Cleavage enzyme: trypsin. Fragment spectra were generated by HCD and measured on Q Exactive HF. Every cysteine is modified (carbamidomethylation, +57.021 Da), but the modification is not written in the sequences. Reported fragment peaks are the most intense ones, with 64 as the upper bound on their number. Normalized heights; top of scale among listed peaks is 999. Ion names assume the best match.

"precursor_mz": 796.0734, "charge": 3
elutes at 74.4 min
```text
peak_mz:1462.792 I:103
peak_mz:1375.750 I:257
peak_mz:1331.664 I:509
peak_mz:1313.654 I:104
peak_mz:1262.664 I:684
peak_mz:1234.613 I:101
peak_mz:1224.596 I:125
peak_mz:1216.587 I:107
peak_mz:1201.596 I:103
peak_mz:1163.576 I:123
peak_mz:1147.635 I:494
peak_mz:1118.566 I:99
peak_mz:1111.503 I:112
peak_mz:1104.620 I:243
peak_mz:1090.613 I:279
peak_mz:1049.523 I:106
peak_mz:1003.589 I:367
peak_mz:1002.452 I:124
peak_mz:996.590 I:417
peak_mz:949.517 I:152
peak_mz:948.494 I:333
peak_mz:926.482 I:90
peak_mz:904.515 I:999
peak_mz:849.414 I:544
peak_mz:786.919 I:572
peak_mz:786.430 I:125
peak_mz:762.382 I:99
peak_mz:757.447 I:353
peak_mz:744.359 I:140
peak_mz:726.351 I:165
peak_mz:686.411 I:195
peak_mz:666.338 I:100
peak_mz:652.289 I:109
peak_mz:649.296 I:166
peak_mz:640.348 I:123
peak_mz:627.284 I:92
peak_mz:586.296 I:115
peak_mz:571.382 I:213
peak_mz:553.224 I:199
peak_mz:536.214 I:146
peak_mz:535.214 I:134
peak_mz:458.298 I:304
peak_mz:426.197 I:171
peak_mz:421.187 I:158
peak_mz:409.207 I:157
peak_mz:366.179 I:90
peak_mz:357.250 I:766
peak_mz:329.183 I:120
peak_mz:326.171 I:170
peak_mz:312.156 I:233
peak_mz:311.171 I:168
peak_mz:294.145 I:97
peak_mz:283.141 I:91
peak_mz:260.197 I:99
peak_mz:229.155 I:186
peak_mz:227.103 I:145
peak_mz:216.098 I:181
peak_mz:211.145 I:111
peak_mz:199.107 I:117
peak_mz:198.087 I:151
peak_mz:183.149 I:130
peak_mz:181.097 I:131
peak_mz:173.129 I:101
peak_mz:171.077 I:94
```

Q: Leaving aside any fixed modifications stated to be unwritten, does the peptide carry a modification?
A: Yes, modified as follows: oxidation on M2.

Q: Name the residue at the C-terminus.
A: It is lysine (K).

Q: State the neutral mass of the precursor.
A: Result 2385.198 Da; calc: (m/z − 1.00728) × 3.

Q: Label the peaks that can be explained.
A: 283.141 (internal PAN); 326.171 (internal PEV); 421.187 (y4); 536.214 (y5); 627.284 (b6-H2O); 649.296 (y6); 666.338 (y13²⁺); 726.351 (b7-H2O); 744.359 (b7); 762.382 (y7); 849.414 (y8); 1049.523 (y10); 1163.576 (y11); 1234.613 (y12); 1313.654 (y13-H2O); 1331.664 (y13)

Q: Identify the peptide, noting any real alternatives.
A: AM[+15.9949]PEVTVPTIPANTVSILDCGGK (prob. 0.99)